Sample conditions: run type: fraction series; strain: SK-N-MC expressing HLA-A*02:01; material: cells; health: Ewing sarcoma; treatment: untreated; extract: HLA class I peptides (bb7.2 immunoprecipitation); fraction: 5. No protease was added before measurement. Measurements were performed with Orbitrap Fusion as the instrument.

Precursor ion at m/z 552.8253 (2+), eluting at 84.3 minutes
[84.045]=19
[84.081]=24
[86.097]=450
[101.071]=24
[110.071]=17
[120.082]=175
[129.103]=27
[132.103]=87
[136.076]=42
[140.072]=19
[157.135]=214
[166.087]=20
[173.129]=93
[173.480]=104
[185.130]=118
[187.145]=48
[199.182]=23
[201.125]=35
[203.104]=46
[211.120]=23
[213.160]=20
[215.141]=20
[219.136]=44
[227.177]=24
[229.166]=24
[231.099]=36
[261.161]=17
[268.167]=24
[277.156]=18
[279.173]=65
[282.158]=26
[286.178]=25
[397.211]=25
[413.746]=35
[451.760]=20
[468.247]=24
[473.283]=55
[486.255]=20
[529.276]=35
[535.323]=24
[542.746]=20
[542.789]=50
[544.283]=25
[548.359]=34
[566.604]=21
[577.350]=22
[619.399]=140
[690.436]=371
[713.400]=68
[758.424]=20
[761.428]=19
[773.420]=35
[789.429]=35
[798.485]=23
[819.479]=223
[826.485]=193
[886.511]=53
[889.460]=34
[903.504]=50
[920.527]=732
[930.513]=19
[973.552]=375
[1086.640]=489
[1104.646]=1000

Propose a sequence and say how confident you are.
ALTEAARLFL, 99%

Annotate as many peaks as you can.
precursor at 1104.646, y8 at 920.527, imm. L/I at 86.097, b9 at 973.552, y6 at 690.436, y7 at 819.479, a2 at 157.135, b8 at 826.485, imm. F at 120.082, y5 at 619.399, b2 at 185.130, y1 at 132.103, b7 at 713.400, y2 at 279.173, y8-NH3 at 903.504, internal LT-CO at 187.145, internal TE-CO at 203.104, internal TE at 231.099, b8++ at 413.746, y4 at 548.359, b3 at 286.178, b4-H2O at 397.211, b5-H2O at 468.247, b3-H2O at 268.167, a8 at 798.485, internal LT at 215.141, b5 at 486.255, y8-H2O++ at 451.760, imm. E-H2O at 84.045, y2-H2O at 261.161

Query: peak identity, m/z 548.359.
What appears at m/z 548.359 is y4, namely the last 4 residues (RLFL), charge 1+.